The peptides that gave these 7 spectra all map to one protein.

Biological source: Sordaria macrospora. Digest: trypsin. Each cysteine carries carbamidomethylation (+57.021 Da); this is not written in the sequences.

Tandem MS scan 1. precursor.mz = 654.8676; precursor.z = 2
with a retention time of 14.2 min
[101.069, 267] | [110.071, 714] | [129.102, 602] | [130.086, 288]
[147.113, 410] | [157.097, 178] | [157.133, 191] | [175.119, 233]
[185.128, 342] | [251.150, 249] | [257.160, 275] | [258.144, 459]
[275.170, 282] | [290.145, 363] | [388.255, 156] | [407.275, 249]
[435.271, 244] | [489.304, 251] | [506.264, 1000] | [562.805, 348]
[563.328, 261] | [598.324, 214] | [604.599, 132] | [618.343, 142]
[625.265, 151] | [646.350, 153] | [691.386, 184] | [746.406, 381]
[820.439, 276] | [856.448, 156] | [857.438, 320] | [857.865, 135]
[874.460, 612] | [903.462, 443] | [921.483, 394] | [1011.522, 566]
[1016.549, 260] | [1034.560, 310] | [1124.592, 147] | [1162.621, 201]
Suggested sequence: LALHQQETLQK, 99%
Ions assigned: {"110.071": "imm H", "129.102": "y1-H2O", "130.086": "y1-NH3", "147.113": "y1", "157.133": "a2", "185.128": "b2", "251.150": "int LH", "257.160": "y2-H2O", "258.144": "y2-NH3", "275.170": "y2", "388.255": "y3", "407.275": "a4", "435.271": "b4", "489.304": "y4", "506.264": "y8++", "562.805": "y9++", "563.328": "b5", "598.324": "y10++", "618.343": "y5", "646.350": "precursor-NH3++", "691.386": "b6", "746.406": "y6", "820.439": "b7", "856.448": "y7-H2O", "857.438": "y7-NH3", "874.460": "y7", "903.462": "b8-H2O", "921.483": "b8", "1011.522": "y8", "1016.549": "b9-H2O", "1034.560": "b9", "1124.592": "y9", "1162.621": "b10"}

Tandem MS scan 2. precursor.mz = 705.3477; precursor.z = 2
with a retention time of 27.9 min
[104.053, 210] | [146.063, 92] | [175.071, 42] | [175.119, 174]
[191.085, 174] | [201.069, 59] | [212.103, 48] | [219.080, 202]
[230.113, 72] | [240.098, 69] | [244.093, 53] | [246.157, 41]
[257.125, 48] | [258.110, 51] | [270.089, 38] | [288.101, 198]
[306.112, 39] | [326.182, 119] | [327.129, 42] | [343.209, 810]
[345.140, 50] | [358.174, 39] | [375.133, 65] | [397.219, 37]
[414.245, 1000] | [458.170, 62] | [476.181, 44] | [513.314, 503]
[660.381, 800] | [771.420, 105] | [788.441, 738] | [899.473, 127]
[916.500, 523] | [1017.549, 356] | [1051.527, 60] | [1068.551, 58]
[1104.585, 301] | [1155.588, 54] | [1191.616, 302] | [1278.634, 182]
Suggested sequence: MSSSTQQFVAPAR, 99%
Ions assigned: {"104.053": "imm M", "175.071": "int SS", "175.119": "y1", "191.085": "a2", "201.069": "b2-H2O", "212.103": "int TQ-H2O", "219.080": "b2", "230.113": "int TQ", "246.157": "y2", "257.125": "int QQ", "288.101": "b3-H2O", "306.112": "b3", "326.182": "y3-NH3", "343.209": "y3", "358.174": "int TQQ", "375.133": "b4-H2O", "397.219": "y4-NH3", "414.245": "y4", "476.181": "b5-H2O", "513.314": "y5", "660.381": "y6", "771.420": "y7-NH3", "788.441": "y7", "899.473": "y8-NH3", "916.500": "y8", "1017.549": "y9", "1104.585": "y10", "1191.616": "y11", "1278.634": "y12"}

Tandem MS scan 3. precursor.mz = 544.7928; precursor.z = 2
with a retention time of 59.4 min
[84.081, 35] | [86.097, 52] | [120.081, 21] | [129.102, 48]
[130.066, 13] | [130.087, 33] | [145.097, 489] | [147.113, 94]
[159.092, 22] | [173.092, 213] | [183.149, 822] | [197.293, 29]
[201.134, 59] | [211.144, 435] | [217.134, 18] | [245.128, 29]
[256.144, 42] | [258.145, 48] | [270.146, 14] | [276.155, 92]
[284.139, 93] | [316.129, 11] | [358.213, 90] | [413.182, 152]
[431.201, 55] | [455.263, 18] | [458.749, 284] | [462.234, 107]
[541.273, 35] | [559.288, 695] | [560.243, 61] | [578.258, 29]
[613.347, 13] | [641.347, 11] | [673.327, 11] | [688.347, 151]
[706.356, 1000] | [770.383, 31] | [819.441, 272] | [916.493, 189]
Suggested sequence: TAPIFPWEK, 99%
Ions assigned: {"84.081": "imm K-NH3", "86.097": "imm L/I", "120.081": "imm F", "129.102": "y1-H2O", "130.087": "y1-NH3", "145.097": "a2", "147.113": "y1", "159.092": "imm W", "173.092": "b2", "183.149": "int PI-CO", "211.144": "int PI", "217.134": "int FP-CO", "245.128": "int FP", "256.144": "int PW-CO", "258.145": "y2-H2O", "270.146": "b3", "276.155": "y2", "284.139": "int PW", "316.129": "int WE", "358.213": "int PIF", "413.182": "int PWE", "455.263": "int PIFP", "458.749": "y7++", "462.234": "y3", "541.273": "y4-H2O", "559.288": "y4", "641.347": "int PIFPW", "688.347": "y5-H2O", "706.356": "y5", "770.383": "int PIFPWE", "819.441": "y6", "916.493": "y7"}

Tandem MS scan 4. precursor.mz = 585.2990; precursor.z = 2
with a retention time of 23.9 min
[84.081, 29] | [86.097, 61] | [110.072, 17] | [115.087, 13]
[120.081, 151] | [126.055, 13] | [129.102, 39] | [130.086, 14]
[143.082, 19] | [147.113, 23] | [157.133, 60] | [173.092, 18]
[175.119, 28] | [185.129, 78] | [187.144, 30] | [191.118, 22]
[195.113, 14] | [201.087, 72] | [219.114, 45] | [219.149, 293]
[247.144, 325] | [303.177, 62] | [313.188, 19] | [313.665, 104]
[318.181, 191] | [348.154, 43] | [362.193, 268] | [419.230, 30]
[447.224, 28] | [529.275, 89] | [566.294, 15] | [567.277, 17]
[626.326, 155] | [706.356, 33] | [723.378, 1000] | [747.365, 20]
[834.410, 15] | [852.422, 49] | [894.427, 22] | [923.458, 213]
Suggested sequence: VFAEPPPEQR, 99%
Ions assigned: {"120.081": "imm F", "173.092": "int AE-CO", "175.119": "y1", "191.118": "int FA-CO", "195.113": "int PP", "201.087": "int AE", "219.114": "int FA", "219.149": "a2", "247.144": "b2", "303.177": "y2", "313.665": "y5++", "318.181": "b3", "348.154": "int FAE", "362.193": "y6++", "419.230": "a4", "447.224": "b4", "529.275": "y4", "626.326": "y5", "706.356": "y6-NH3", "723.378": "y6", "834.410": "y7-H2O", "852.422": "y7", "923.458": "y8"}

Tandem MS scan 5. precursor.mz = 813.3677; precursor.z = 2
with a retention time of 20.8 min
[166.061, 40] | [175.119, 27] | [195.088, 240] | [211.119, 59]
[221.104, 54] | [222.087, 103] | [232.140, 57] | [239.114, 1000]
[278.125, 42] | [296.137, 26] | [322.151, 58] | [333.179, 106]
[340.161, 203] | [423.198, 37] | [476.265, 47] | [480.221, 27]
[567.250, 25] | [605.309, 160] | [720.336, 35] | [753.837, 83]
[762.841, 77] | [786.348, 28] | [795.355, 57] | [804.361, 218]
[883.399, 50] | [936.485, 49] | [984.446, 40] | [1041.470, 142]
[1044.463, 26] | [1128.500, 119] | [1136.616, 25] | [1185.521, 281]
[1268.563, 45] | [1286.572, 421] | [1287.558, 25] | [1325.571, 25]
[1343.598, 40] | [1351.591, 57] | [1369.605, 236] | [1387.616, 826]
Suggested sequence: THTTGSGTYDEMIGR, 99%
Ions assigned: {"175.119": "y1", "211.119": "a2", "221.104": "b2-H2O", "232.140": "y2", "239.114": "b2", "322.151": "b3-H2O", "340.161": "b3", "423.198": "b4-H2O", "476.265": "y4", "480.221": "b5-H2O", "567.250": "b6-H2O", "605.309": "y5", "720.336": "y6", "753.837": "y14-H2O++", "762.841": "y14++", "804.361": "precursor-H2O++", "883.399": "y7", "984.446": "y8", "1041.470": "y9", "1128.500": "y10", "1185.521": "y11", "1268.563": "y12-H2O", "1286.572": "y12", "1369.605": "y13-H2O", "1387.616": "y13"}

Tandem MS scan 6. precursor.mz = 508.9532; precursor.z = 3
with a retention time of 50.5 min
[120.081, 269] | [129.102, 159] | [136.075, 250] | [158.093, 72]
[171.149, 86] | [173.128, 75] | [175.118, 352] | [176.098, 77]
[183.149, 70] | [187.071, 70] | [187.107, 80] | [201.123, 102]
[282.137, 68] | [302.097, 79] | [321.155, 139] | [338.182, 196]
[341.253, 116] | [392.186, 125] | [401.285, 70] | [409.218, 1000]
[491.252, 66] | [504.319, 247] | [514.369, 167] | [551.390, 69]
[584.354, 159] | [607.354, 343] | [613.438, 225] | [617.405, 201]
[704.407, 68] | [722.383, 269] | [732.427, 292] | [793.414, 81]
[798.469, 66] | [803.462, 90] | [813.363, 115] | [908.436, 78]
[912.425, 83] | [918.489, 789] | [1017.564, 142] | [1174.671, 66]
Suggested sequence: KIVYIDADVVAYR, 99%
Ions assigned: {"136.075": "imm Y", "158.093": "y1-NH3", "175.118": "y1", "187.071": "int DA", "302.097": "int DAD", "321.155": "y2-NH3", "338.182": "y2", "341.253": "b3", "409.218": "y3", "491.252": "int VYID", "504.319": "b4", "607.354": "y5", "617.405": "b5", "722.383": "y6", "732.427": "b6", "793.414": "y7", "803.462": "b7", "908.436": "y8", "918.489": "b8", "1017.564": "b9"}

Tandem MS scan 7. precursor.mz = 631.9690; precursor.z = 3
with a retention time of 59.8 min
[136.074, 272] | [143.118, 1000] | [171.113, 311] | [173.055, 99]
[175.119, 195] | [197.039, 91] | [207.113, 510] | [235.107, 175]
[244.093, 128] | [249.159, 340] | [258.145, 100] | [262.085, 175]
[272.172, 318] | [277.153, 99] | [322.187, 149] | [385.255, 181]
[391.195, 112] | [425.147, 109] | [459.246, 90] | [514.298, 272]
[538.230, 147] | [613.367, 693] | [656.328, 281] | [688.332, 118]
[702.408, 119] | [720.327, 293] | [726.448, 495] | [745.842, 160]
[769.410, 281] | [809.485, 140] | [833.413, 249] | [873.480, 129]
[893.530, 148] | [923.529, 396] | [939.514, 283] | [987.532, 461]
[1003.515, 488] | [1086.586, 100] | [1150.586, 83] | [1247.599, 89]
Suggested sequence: GISFDGADQGLLNM[+15.9949]HFR, 99%
Ions assigned: {"143.118": "a2", "171.113": "b2", "175.119": "y1", "244.093": "int DGA", "258.145": "b3", "322.187": "y2", "459.246": "y3", "656.328": "y5-CH4SO", "720.327": "y5", "769.410": "y6-CH4SO", "833.413": "y6", "939.514": "y8-CH4SO", "1003.515": "y8"}

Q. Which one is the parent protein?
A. glycogenin glucosyltransferase (SMACR_06637, A0A8S8ZK61).

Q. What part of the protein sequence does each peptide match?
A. KIVYIDADVVAYR (102-114), GISFDGADQGLLNMHFR (162-178), THTTGSGTYDEMIGR (226-240), MSSSTQQFVAPAR (329-341), TAPIFPWEK (362-370), VFAEPPPEQR (378-387), LALHQQETLQK (535-545).

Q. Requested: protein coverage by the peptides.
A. In residues: 88 of 565, or 16%.